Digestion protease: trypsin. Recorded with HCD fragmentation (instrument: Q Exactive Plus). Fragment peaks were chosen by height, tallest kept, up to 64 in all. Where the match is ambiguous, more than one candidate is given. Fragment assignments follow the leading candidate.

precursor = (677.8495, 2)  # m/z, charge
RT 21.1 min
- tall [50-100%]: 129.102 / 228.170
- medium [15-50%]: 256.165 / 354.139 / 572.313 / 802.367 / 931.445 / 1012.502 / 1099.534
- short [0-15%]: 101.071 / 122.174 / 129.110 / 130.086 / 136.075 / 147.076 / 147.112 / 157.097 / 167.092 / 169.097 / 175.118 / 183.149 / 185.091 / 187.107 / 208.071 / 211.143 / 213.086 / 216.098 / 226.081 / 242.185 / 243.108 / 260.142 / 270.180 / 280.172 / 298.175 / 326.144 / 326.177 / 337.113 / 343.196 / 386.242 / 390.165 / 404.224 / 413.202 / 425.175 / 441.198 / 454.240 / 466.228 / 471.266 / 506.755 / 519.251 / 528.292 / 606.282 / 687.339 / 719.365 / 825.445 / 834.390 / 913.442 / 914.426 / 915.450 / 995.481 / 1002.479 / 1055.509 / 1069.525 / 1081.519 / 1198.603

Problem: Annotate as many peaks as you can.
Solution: 175.118 = y1 +R | 471.266 = y4 +PAQ | 572.313 = y5 +T | 687.339 = y6 +D | 802.367 = y7 +D | 915.450 = y8 +I | 1012.502 = y9 +P | 506.755 = y9²⁺ | 1099.534 = y10 +S | 1198.603 = y11 +V | 157.097 = b1 +(cam)-V | 256.165 = b2 +V | 343.196 = b3 +S | 454.240 = y4-NH3 | 995.481 = y9-NH3 | 1081.519 = y10-H2O | 129.102 = a1 | 228.170 = a2 | 169.097 = internal PA | 183.149 = internal PI-CO | 185.091 = internal SP | 187.107 = internal VS | 211.143 = internal PI | 298.175 = internal SPI | 413.202 = internal SPID | 441.198 = internal PIDD | 101.071 = Imm-Q

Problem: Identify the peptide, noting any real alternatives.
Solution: (cam)-VVSPIDDTPAQR, good, 85%

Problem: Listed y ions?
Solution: y1, y4, y5, y6, y7, y8, y9, y10 and y11.

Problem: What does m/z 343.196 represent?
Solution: The peak at m/z 343.196 is b3: the first 3 residues (VVS), charge 1+.

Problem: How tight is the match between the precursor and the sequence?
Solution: By calculation the m/z is 677.8517, which means an error of -3.2 ppm.